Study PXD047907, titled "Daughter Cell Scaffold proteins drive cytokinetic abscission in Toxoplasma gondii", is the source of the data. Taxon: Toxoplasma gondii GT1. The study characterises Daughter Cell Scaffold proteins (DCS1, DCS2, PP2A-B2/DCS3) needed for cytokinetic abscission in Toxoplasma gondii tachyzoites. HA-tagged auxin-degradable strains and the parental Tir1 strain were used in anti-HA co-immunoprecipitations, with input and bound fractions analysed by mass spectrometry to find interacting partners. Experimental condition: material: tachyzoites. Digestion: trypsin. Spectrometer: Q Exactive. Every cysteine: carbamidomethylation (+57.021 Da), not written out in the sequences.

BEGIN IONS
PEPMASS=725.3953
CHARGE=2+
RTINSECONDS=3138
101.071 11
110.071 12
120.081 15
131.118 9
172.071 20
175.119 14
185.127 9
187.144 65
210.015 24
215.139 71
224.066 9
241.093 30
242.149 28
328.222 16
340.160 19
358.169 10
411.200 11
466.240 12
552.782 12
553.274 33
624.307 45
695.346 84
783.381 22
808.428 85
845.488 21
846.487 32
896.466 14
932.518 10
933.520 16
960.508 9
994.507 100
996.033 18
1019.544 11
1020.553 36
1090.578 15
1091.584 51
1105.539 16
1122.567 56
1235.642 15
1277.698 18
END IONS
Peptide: TLIQWLAASYAGR
How sure: near certain, 99%
Not ruled out: -
Modifications: none; Theoretical neutral mass: 1448.7776 Da; Precursor mass error: -1.1 ppm; Share of listed intensity explained: 61%; Cleavages seen: 9 of 12; Protein match: poly(ADP-ribose) glycohydrolase (TGGT1_280380, S7W2K3); Location: 482-494
Explained peaks: [(175.119, "y1+"), (466.240, "y4+"), (553.274, "y5+"), (624.307, "y6+"), (695.346, "y7+"), (808.428, "y8+"), (994.507, "y9+"), (1122.567, "y10+"), (1235.642, "y11+"), (215.139, "b2+"), (328.222, "b3+"), (1105.539, "y10-NH3+"), (552.782, "y10-H2O++"), (187.144, "a2+"), (185.127, "int. LA"), (242.149, "int. IQ"), (101.071, "Q immonium")]